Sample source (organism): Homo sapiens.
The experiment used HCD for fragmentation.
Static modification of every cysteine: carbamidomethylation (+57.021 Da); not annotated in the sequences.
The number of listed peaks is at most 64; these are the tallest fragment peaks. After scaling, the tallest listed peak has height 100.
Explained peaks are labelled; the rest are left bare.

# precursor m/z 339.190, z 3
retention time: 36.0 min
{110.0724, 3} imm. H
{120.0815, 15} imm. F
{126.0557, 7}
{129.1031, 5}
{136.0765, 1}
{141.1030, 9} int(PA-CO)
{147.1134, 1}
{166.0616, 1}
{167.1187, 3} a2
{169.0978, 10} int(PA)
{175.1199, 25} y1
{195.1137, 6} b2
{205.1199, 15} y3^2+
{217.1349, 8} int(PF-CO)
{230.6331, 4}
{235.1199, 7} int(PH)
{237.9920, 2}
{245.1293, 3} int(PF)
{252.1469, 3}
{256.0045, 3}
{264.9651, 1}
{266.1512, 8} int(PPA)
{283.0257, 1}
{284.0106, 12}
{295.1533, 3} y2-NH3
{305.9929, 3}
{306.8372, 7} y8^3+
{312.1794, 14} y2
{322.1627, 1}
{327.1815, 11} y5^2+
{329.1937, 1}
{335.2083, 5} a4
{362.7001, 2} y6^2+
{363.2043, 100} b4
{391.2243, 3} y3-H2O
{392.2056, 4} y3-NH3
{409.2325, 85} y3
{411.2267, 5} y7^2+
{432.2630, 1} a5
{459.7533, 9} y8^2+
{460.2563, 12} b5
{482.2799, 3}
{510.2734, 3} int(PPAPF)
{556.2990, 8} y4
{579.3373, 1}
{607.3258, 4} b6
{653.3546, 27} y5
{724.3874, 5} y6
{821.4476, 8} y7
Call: PPPAPFPHR [near certain]
Calculated monoisotopic mass: 1014.5399 Da; Explained intensity: 89%; Backbone bonds with an ion: 8 of 8; Protein: Myosin light chain kinase 2, skeletal/cardiac muscle (MYLK2, Q9H1R3); Taxon: Homo sapiens; Neutral mass: 1014.548 Da; Order not shown by the fragments: none